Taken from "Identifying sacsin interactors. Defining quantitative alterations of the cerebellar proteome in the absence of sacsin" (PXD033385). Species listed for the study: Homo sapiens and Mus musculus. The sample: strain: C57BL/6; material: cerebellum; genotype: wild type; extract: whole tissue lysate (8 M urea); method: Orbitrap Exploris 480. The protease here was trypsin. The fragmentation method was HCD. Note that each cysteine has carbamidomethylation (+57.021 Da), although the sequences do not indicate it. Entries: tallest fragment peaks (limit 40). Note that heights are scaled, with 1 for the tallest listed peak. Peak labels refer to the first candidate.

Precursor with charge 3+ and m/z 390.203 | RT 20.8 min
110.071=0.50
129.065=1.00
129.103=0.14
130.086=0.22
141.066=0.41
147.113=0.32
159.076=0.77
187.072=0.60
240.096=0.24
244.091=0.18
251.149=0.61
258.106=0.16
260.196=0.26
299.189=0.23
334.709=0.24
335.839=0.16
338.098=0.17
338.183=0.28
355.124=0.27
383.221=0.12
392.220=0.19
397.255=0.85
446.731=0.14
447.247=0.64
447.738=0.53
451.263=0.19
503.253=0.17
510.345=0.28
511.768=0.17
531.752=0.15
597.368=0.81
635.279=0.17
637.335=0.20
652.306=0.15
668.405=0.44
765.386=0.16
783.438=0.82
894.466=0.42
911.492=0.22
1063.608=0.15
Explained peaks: 110.071 [immonium H], 129.065 [b2], 129.103 [y1-H2O], 130.086 [y1-NH3], 141.066 [internal-AS-H2O], 147.113 [y1], 159.076 [internal-AS], 187.072 [internal-GE], 240.096 [b3-H2O], 244.091 [internal-QD], 251.149 [internal-IH], 258.106 [b3], 260.196 [y2], 299.189 [y5 2+], 334.709 [y6 2+], 338.183 [internal-SIH], 383.221 [y7-H2O 2+], 392.220 [y7 2+], 397.255 [y3], 447.247 [y8-H2O 2+], 447.738 [y8-NH3 2+], 451.263 [internal-SIHL], 510.345 [y4], 511.768 [y9-H2O 2+], 597.368 [y5], 668.405 [y6], 783.438 [y7], 894.466 [y8-NH3], 911.492 [y8]
Interpretation: AGEQDASIHLK, 99%
Modifications: none
Formula: C49H81N15O18
Calculated mass: 1167.5884 Da
Explained intensity: 86%
Cleavages seen: 9 of 10
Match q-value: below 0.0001
Protein: Neural cell adhesion molecule 1 (Ncam1, P13595)
Protein positions: 294-304
Measured neutral mass: 1167.587 Da